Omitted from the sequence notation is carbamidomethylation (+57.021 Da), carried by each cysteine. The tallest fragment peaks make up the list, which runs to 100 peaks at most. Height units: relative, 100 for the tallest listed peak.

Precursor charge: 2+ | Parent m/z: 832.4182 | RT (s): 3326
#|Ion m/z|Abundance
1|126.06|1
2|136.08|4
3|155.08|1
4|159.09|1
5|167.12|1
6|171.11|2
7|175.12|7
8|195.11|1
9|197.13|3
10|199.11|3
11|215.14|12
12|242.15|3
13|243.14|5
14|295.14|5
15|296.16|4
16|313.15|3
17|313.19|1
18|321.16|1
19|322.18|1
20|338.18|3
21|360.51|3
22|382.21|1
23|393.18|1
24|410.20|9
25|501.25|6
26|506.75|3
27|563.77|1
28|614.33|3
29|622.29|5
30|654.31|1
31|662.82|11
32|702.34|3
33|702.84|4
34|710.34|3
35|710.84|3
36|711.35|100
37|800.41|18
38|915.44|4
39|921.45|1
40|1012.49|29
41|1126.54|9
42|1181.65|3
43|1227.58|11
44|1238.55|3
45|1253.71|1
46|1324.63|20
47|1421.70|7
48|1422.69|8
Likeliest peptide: ELPPTNPDWIYYR - 99%
Modified residues: none
Intensity explained: 89%
Bonds covered: 11 of 12
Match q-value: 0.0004
From protein: Small ribosomal subunit protein eS19 (rps19, Q54X51)
Taxon: Dictyostelium discoideum
Precursor neutral mass: 1662.822 Da
Peak labels:
y1: 175.12
y2: 338.18
y3: 501.25
y4: 614.33
y5: 800.41
y6: 915.44
y7: 1012.49
y7(2+): 506.75
y8: 1126.54
y8(2+): 563.77
y9: 1227.58
y10: 1324.63
y10(2+): 662.82
y11: 1421.70
y11(2+): 711.35
b2: 243.14
y2-NH3: 321.16
y10-NH3(2+): 654.31
y11-H2O(2+): 702.34
y11-NH3(2+): 702.84
b3-H2O: 322.18
a2: 215.14
int. PP-CO: 167.12
int. PT-CO: 171.11
int. PP: 195.11
int. PT: 199.11
int. PTN-H2O: 295.14
int. PPT: 296.16
int. PTN: 313.15
int. PPTN: 410.20
int. PPTNPD: 622.29
imm. Y: 136.08
imm. W: 159.09

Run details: Sample origin: Dictyostelium discoideum. Cleavage enzyme: trypsin. How were the spectra acquired? On Q Exactive, using HCD.